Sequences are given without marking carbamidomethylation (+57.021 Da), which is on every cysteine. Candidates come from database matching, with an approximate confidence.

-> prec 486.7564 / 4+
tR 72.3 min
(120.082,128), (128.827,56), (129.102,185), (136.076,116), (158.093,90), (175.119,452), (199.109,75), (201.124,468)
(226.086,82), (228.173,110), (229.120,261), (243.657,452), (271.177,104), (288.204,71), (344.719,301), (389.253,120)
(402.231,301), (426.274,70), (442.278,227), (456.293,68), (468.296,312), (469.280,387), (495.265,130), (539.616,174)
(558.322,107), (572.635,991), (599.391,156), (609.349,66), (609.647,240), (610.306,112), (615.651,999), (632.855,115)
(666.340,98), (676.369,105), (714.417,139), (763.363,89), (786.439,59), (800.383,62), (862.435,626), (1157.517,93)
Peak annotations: 175.119 (y1 +R), 288.204 (y2 +L), 344.719 (y5^2 +IMR), 402.231 (y6^2 +D), 495.265 (y8^2 +AD), 666.340 (y11^2 +DNL), 539.616 (y13^3 +ER), 572.635 (y14^3 +V), 615.651 (y15^3 +E), 229.120 (b2 +VE), 158.093 (y1-NH3), 271.177 (y2-NH3), 558.322 (y4-NH3), 786.439 (y6-NH3), 201.124 (a2)
Candidate: VEVERDNLADDIMRLR [99%]
Chemical formula: C80H138N26O28S | Error: +3.6 ppm | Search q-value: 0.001 | Protein match: Vimentin (VIM, A0A6J0UNM8) | Protein's organism: Pogona vitticeps | Residues the ladder does not order: E4-R5, D6-L8, A9-D10, I12-R14

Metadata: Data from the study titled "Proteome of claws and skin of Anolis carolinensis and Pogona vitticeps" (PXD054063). The study's record names Anolis carolinensis and Pogona vitticeps. Recorded for this sample: material: back skin. enzyme=trypsin. Acquired on Orbitrap Exploris 480 with HCD.